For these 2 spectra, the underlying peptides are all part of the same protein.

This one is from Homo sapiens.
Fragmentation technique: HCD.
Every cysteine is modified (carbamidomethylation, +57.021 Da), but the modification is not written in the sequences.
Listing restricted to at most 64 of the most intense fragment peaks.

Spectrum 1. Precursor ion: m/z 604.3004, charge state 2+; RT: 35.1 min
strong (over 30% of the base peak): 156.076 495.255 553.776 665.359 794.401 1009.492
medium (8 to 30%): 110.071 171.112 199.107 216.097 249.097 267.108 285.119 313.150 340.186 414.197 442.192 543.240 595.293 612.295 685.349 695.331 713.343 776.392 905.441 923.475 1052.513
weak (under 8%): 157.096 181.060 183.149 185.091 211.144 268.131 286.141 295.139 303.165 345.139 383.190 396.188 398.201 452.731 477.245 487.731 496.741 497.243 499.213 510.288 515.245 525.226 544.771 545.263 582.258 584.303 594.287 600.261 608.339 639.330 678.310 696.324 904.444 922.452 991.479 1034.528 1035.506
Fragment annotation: 110.07: immonium H; 156.08: y1; 157.10: internal PS-28; 171.11: a2; 183.15: internal LP-28; 185.09: internal PS; 199.11: b2; 211.14: internal LP; 216.10: internal SQ; 267.11: y2-18; 268.13: b3-18; 285.12: y2; 286.14: b3; 295.14: internal PSQ-18; 313.15: internal PSQ; 340.19: internal PLE; 345.14: internal SQE; 396.19: b4-18; 398.20: y3; 414.20: b4; 442.19: internal PSQE; 452.73: y8-18^2; 477.25: y4-18; 495.26: y4; 496.74: y9-17^2; 499.21: internal PSQEG; 515.25: a5; 525.23: b5-18; 543.24: b5; 544.77: y10-18^2; 545.26: y10-17^2; 553.78: y10^2; 595.29: precursor-18^2; 600.26: b6; 608.34: y5; 612.30: internal PSQEGL; 665.36: y6; 685.35: a7; 695.33: b7-18; 696.32: b7-17; 713.34: b7; 776.39: y7-18; 794.40: y7; 904.44: y8-18; 905.44: y8-17; 922.45: y8; 923.48: b9; 991.48: y9-18; 1009.49: y9; 1052.51: b10
Candidate: TPSQEGLPLEH [very high]

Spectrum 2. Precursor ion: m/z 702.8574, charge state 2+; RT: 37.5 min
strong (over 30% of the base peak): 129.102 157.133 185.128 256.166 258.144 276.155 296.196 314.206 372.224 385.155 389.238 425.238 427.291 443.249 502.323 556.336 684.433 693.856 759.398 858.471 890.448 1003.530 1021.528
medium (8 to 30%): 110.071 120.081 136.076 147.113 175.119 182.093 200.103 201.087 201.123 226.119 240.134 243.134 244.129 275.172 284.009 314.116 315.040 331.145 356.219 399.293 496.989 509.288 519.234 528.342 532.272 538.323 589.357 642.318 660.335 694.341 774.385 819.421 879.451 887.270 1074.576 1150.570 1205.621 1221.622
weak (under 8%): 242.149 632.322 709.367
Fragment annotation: 110.07: immonium H; 120.08: immonium F; 129.10: y1-18; 136.08: immonium Y; 147.11: y1; 182.09: b2-18; 200.10: b2; 256.17: internal AIA; 258.14: y2-17; 275.17: y2; 314.12: b3-17; 331.15: b3; 372.22: y3; 385.16: b4-17; 509.29: y4; 519.23: internal AYFH; 693.86: precursor-18^2; 694.34: precursor-17^2; 819.42: y6; 890.45: y7; 1003.53: y8; 1074.58: y9; 1205.62: y10
Candidate: QAMAIAYFHPQK [very high]

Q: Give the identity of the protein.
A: tRNA (uracil-5-)-methyltransferase homolog A (TRMT2A, Q8IZ69).

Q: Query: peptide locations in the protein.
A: QAMAIAYFHPQK (325-336), TPSQEGLPLEH (376-386).

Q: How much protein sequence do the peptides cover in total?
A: 23 out of 625 residues (4%).